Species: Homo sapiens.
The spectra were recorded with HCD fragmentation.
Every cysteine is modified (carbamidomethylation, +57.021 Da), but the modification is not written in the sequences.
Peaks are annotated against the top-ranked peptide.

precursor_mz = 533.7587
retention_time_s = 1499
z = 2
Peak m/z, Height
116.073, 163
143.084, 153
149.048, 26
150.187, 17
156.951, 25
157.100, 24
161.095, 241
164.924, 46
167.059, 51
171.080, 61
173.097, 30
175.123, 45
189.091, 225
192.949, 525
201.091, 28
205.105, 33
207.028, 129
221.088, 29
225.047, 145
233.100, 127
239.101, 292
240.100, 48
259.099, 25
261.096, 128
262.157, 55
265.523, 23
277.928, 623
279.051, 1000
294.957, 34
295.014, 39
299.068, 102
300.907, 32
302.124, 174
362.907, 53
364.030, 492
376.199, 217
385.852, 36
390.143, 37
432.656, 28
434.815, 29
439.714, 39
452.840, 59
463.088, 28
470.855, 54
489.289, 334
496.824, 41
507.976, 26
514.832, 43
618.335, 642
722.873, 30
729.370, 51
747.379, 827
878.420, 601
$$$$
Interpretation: STMEQ(deam)VKSR (50%); else STMEQVKSR selected as M+1 (5%)
Either deamidation, or the instrument picked a heavier isotope.